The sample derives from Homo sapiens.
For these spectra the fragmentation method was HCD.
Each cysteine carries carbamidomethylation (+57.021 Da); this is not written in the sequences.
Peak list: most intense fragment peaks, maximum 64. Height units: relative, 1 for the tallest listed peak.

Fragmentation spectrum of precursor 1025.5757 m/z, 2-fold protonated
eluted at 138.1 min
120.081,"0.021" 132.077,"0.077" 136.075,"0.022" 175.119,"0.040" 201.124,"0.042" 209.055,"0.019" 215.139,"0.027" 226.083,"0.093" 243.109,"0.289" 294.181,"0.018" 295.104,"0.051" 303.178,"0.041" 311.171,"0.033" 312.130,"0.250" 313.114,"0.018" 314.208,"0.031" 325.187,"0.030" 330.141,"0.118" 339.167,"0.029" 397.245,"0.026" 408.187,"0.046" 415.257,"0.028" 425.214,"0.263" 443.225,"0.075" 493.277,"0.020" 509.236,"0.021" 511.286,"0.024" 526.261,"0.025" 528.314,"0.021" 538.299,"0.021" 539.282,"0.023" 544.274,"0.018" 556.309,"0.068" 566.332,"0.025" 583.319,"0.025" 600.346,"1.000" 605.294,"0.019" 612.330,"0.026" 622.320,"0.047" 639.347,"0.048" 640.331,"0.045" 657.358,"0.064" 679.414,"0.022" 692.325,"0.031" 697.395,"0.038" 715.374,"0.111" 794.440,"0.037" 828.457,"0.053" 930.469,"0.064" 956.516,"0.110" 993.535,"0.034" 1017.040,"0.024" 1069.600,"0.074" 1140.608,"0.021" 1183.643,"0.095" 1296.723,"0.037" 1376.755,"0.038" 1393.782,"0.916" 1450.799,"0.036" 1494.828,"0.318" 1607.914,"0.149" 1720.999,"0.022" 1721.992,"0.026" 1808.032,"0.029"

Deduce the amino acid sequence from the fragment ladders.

In neutral form, the 2+ precursor at m/z 1025.5757 has a mass of 2049.137 Da.

y ions read from the C-terminal end; the starting point is water plus a proton (19.018):
y1 175.119: +156.101 = R
y2 303.178: +128.059 = Q
y? 600.346: +297.168 = residues left unassigned
y? 715.374: +115.028 = D
y? 828.457: +113.083 = L/I
y? 956.516: +128.059 = Q
y? 1069.600: +113.084 = L/I
y? 1183.643: +114.043 = N
y? 1296.723: +113.080 = L/I
y? 1393.782: +97.059 = P
y? 1494.828: +101.046 = T
y? 1607.914: +113.086 = L/I
y? 1720.999: +113.085 = L/I
y? 1808.032: +87.033 = S
Subtract the last y ion from the whole peptide (MH+): 242.11 = tentatively E + L/I, or N + Q, order unknown

The b ladder begins at 1.007 (a proton) and is read from the N-terminus:
b2 243.109: +242.102 = tentatively N + Q, order unknown
b3 330.141: +87.032 = S
b4 443.225: +113.084 = L/I
b5 556.309: +113.084 = L/I
b6 657.358: +101.049 = T
b? 1450.799: +793.441 = residues left unassigned

Sequence with mass gaps: [242.102]SLLTPLNLQLD[297.168]QR. Read L as L or I.

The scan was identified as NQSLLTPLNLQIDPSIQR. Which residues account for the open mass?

242.102 Da is NQ, whose residues add up to 242.102.
297.168 Da is PSI, whose residues add up to 297.169.
The peptide's calculated mass is 2049.122 Da.

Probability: 0.90
Fragment assignments:
y5 600.346
y12 1393.782
y13 1494.828
b2 243.109
b4-H2O 425.214
b3-H2O 312.130
y14 1607.914
b3 330.141
y6 715.374
y8 956.516
y10 1183.643
b2-NH3 226.083
b4 443.225
y9 1069.600
b5 556.309
b6 657.358
y7 828.457
b6-H2O 639.347
b6-NH3 640.331
int(SL) 201.124
y2 303.178
y1 175.119
y12-NH3 1376.755
y12 2+ 697.395
y11 1296.723
b13 1450.799
int(SLL) 314.208
int(PLN) 325.187
y16 1808.032
int(SLLT) 415.257
int(LT) 215.139
y15 13C 1721.992
y5-NH3 583.319
int(PLNLQ) 566.332
b5-NH3 539.282
int(PLNLQI) 679.414
y15 1720.999
a5 528.314
b5-H2O 538.299
b3-NH3 313.114